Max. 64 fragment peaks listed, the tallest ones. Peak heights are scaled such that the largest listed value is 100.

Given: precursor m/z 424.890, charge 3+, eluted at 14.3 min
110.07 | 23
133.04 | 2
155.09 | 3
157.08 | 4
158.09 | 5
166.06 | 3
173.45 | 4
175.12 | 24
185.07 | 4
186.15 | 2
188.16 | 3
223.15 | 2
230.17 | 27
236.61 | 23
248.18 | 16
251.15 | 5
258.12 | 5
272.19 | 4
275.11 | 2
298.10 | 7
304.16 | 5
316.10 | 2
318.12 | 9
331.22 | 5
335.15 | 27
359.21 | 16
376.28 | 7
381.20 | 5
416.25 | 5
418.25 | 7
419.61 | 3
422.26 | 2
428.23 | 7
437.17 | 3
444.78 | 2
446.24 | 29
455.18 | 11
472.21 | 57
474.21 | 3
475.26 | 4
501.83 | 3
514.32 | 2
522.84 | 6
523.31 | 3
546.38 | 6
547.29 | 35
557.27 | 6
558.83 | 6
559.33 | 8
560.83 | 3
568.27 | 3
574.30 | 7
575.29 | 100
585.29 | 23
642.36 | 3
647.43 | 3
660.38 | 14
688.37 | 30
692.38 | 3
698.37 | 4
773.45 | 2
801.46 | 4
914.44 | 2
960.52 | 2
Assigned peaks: y1 +R at 175.12; y2 +C[Carbamidomethyl] at 335.15; y3 +H at 472.21; y3^2 at 236.61; y4 +I at 585.29; y5 +L at 698.37; y7 +SE at 914.44; b1 +[TMT6plex]-E at 359.21; b2 +S at 446.24; b3 +E at 575.29; b4 +L at 688.37; b5 +I at 801.46; y1-NH3 at 158.09; y2-NH3 at 318.12; y3-NH3 at 455.18; y4-NH3 at 568.27; b2-H2O at 428.23; b3-H2O at 557.27; a1 at 331.22; a2 at 418.25; a3 at 547.29; a4 at 660.38; a5 at 773.45; int(IH-CO) at 223.15; int(IH) at 251.15; int(HC[Carbamidomethyl]) at 298.10; immonium H at 110.07; immonium C(cam) at 133.04; cleaved tag at 230.17
Candidates:
1) [TMT6plex]-ESELIHC[Carbamidomethyl]R (confidence 99%)
PTMs: a TMT 6/10/11-plex tag on the N-terminus and carbamidomethylation on C7
Molecular formula: C50[13C]4H90N15[15N]O17S
Matched intensity: 78%
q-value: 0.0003
Source protein: Chlorophyll a-b binding protein 6, chloroplastic (LHCA1, Q01667)
Location: 85-92
Protein's organism: Arabidopsis thaliana
Neutral mass: 1271.648 Da

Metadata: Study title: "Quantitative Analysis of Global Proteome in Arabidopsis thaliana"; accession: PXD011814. The sample comes from Arabidopsis thaliana. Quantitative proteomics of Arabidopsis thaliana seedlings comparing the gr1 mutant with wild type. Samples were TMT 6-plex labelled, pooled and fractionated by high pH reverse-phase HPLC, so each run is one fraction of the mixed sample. Liquid nitrogen grinding, urea lysis, TCA precipitation, trypsin digestion, TMT 6-plex labelling, high pH RP-HPLC into 18 fractions, nanoLC-MS/MS on Q Exactive with EASY-nLC 1000. Conditions of this sample: material: seedling. Enzyme used for proteolysis: trypsin. MS instrument: Q Exactive | fragmentation: HCD.